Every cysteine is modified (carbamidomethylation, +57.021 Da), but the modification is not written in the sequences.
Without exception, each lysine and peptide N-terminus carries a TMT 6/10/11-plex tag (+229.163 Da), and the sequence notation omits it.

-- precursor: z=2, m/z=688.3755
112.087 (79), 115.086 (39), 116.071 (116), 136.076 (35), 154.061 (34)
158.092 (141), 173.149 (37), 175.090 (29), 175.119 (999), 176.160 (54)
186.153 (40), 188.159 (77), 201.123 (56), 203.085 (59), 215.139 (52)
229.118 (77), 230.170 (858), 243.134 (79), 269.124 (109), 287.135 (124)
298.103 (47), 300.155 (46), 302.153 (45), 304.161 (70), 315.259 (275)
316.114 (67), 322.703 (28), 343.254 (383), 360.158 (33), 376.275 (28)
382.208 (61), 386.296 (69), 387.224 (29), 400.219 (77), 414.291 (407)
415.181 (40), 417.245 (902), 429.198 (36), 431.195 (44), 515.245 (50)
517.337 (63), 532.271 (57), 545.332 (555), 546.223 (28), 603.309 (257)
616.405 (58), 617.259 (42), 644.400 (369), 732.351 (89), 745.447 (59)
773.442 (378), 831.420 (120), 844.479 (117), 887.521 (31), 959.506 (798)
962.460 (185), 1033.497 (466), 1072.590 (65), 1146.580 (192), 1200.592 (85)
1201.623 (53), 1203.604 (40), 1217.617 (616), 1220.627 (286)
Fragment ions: 112.09 (R-NH3 immonium) | 158.09 (y1-NH3) | 175.09 (int(AM-CO)) | 175.12 (y1) | 201.12 (int(VE-CO)) | 203.09 (int(AM)) | 215.14 (int(LE-CO)) | 229.12 (int(VE)) | 230.17 (tag ion) | 243.13 (int(LE)) | 287.14 (y2-NH3) | 298.10 (int(EAD-H2O)) | 300.16 (int(VEA)) | 302.15 (int(AMV)) | 304.16 (y2) | 315.26 (a1) | 316.11 (int(EAD)) | 343.25 (b1) | 360.16 (int(MVE)) | 386.30 (a2) | 400.22 (y3-NH3) | 414.29 (b2) | 415.18 (int(VEAD)) | 417.25 (y3) | 429.20 (int(EADL)) | 431.20 (int(AMVE)) | 515.25 (y4-NH3) | 517.34 (a3) | 532.27 (y4) | 545.33 (b3) | 603.31 (y5) | 616.41 (a4) | 644.40 (b4) | 732.35 (y6) | 745.45 (a5) | 773.44 (b5) | 831.42 (y7) | 844.48 (b6) | 959.51 (b7) | 962.46 (y8) | 1033.50 (y9) | 1072.59 (b8) | 1201.62 (b9)
Likeliest peptide: LAMVEADLER
Reliability: 99%
PTMs: only the fixed ones | Formula: C56[13C]4H103N14[15N]O19S | Monoisotopic mass: 1374.7380 Da | Intensity explained: 81% | Backbone bonds with an ion: 9 of 9 | Measured neutral mass: 1374.736 Da | Order taken from the database: none

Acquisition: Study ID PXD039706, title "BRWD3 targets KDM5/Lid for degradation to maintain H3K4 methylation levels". The sample was obtained from Drosophila melanogaster. Sample details: material: embryos; time: 18-24 h after egg laying; extract: anti-HA immunoprecipitation; mixed conditions: BRWD3-HA IP and Oregon-R control IP, 3 replicates each. Digested with trypsin. Acquired on Orbitrap Fusion with HCD.